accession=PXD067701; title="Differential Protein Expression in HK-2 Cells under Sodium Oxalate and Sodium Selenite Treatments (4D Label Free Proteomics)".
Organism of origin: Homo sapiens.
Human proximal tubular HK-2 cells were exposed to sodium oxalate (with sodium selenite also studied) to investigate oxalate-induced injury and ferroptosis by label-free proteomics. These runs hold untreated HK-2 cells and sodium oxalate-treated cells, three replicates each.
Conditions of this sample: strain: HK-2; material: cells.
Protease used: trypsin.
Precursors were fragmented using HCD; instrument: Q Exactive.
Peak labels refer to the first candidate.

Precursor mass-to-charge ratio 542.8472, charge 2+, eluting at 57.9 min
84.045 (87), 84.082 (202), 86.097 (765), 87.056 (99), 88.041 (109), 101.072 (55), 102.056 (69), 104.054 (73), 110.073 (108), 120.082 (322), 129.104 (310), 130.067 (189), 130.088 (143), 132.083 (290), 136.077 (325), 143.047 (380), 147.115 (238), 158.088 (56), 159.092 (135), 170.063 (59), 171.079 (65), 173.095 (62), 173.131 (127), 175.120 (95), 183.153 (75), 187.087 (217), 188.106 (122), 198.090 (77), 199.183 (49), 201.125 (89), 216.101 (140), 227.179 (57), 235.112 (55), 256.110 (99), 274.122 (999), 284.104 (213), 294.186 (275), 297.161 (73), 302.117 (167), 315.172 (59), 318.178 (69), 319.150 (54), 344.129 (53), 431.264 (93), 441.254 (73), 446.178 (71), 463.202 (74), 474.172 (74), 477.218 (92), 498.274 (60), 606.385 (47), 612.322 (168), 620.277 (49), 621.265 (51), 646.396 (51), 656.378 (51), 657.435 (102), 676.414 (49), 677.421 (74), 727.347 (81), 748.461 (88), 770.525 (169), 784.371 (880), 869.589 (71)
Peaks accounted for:
147.115 y1
318.178 y3
431.264 y4
657.435 y6
770.525 y7
869.589 y8
216.101 b2
315.172 b3
129.104 y1-18
130.088 y1-17
198.090 b2-18
297.161 b3-18
87.056 a1
188.106 a2
84.082 imm. K-17
86.097 imm. L/I
Peptide: NTVIILIGNK
Estimated confidence: 0.99
Modified residues: none
Molecular formula: C49H89N13O14
Calculated mass: 1083.6652 Da
Matched intensity: 28%
Bond coverage: 6 of 9
Protein match: Ras-related protein Rab-14 (RAB14, P61106)
Residues: 116-125
Precursor neutral mass: 1083.680 Da
Peptide ends: one end was not made by the enzyme
Order not fixed by the main ion series: N1-T2, G8-N9